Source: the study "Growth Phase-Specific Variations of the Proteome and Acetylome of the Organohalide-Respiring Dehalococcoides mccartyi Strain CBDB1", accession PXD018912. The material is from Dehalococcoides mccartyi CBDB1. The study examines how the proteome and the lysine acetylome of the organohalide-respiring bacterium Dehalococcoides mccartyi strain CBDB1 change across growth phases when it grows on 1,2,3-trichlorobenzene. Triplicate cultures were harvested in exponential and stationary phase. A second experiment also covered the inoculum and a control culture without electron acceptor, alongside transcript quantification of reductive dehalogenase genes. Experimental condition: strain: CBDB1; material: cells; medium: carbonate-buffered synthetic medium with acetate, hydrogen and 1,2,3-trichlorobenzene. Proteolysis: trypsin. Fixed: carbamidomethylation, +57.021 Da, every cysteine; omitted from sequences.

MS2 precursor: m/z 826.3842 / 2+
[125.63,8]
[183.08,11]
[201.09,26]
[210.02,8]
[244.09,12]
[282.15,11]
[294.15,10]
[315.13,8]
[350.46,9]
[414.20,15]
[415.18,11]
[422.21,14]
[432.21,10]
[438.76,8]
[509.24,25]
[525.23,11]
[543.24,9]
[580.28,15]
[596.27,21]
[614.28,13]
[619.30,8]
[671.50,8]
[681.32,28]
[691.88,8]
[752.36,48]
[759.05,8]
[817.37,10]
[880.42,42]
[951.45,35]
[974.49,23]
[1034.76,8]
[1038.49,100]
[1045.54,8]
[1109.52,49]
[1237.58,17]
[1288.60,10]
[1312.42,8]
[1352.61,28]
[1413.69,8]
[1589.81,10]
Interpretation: EAVDQASAQATASGAM[+15.9949]K 0.99
Mods: oxidation on M16 | Formula: C65H110N20O28S | Monoisotopic mass: 1650.7519 Da | Intensity explained: 85% | Backbone bonds with an ion: 13 of 16 | Protein's organism: Dehalococcoides mccartyi
Fragment matches:
* 183.08 = b2-H2O
* 201.09 = b2
* 244.09 = internal-DQ
* 282.15 = b3-H2O
* 294.15 = y2
* 315.13 = internal-DQA
* 414.20 = internal-AVDQ
* 415.18 = b4
* 422.21 = y4
* 509.24 = y5
* 525.23 = b5-H2O
* 543.24 = b5
* 580.28 = y6
* 596.27 = b6-H2O
* 614.28 = b6
* 619.30 = y13++
* 681.32 = y7
* 752.36 = y8
* 817.37 = precursor-H2O++
* 880.42 = y9
* 951.45 = y10
* 974.49 = y11-CH4SO
* 1038.49 = y11
* 1109.52 = y12
* 1237.58 = y13
* 1288.60 = y14-CH4SO
* 1352.61 = y14